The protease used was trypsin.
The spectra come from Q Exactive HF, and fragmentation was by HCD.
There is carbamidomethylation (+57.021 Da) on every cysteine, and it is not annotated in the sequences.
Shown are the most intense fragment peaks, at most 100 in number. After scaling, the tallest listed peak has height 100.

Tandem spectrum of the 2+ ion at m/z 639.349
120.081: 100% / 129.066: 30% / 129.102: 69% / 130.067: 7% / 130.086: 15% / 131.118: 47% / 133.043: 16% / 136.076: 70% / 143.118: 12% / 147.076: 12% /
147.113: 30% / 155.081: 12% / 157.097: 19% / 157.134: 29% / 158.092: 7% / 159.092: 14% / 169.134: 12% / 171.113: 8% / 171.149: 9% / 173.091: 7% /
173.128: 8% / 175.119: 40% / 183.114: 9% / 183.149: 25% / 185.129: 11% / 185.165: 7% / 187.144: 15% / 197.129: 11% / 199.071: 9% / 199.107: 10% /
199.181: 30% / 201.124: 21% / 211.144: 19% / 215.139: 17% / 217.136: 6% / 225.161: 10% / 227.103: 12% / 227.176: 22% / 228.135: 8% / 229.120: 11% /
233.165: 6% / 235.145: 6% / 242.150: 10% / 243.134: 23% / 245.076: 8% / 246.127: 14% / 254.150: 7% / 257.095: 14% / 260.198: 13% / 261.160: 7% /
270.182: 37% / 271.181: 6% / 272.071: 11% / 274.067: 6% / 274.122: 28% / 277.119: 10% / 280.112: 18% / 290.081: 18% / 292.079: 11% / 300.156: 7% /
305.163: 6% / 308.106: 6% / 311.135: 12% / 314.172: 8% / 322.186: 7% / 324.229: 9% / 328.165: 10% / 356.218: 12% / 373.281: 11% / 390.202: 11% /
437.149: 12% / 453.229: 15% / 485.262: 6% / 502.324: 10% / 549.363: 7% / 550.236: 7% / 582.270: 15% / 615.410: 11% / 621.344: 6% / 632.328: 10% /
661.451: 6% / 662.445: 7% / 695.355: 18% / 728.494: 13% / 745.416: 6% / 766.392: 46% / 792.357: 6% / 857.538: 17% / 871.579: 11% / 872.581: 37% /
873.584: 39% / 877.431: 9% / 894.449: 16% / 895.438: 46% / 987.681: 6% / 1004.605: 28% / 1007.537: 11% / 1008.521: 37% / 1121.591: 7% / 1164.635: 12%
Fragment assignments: 175.119 [y1 +R] | 322.186 [y2 +F] | 453.229 [y3 +M] | 582.270 [y4 +E] | 695.355 [y5 +L] | 766.392 [y6 +A] | 895.438 [y7 +Q[+0.9840]] | 1008.521 [y8 +L] | 1121.591 [y9 +I] | 157.097 [b2 +GV] | 270.182 [b3 +I] | 158.092 [y1-NH3] | 305.163 [y2-NH3] | 877.431 [y7-H2O] | 129.102 [a2] | 314.172 [internal LQ[+0.9840]A] | 356.218 [internal ILQ[+0.9840]] | 120.081 [imm. F]
Proposed peptide: GVILQ[+0.9840]ALEMFR [99%]
Mods: deamidation on Q5 | Formula: C58H96N14O16S | Calculated monoisotopic mass: 1276.6849 Da | Explained intensity: 30% | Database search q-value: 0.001 | Protein: Meprin A subunit (MEP1A, A0A8V0XT72) | Position in protein: 100-110 | Taxon: Gallus gallus | Measured neutral mass: 1276.683 Da